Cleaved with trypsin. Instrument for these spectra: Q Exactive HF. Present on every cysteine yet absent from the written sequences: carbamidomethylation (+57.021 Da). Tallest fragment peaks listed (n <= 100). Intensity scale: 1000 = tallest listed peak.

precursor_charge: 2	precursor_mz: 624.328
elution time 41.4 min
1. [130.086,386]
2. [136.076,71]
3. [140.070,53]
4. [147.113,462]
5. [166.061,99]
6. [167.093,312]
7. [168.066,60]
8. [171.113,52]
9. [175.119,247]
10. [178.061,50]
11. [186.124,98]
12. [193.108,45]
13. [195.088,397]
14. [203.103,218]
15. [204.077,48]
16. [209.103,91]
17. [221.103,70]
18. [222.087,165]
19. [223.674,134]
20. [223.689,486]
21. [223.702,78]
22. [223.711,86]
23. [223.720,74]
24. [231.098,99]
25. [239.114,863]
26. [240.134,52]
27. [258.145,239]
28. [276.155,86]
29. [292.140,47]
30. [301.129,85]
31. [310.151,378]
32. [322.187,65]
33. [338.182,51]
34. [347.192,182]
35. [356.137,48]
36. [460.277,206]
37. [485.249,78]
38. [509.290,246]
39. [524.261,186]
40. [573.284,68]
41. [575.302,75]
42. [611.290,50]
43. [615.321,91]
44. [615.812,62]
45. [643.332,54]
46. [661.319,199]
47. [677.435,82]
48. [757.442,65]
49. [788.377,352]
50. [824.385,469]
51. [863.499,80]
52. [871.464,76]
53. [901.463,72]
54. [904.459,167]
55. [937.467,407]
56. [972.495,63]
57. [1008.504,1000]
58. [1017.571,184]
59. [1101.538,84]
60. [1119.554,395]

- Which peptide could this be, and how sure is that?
  KGGTSIEDLAEK, very strong, 99%

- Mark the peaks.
    147.113 y1
  276.155 y2
  347.192 y3
  460.277 y4
  575.302 y5
  904.459 y8
  1119.554 y11
  186.124 b2
  788.377 b8
  901.463 b9
  972.495 b10
  1101.538 b11
  130.086 y1-NH3
  258.145 y2-H2O
  615.321 prec-H2O++
  615.812 prec-NH3++
Apparently also in the isolation window: THAIYHWYR, 2+, precursor 623.81. Ions: y1 175.119, b2 239.114, b3 310.151, y2 338.182, y3 524.261, y4 661.319, y5 824.385, y6 937.467, y7 1008.504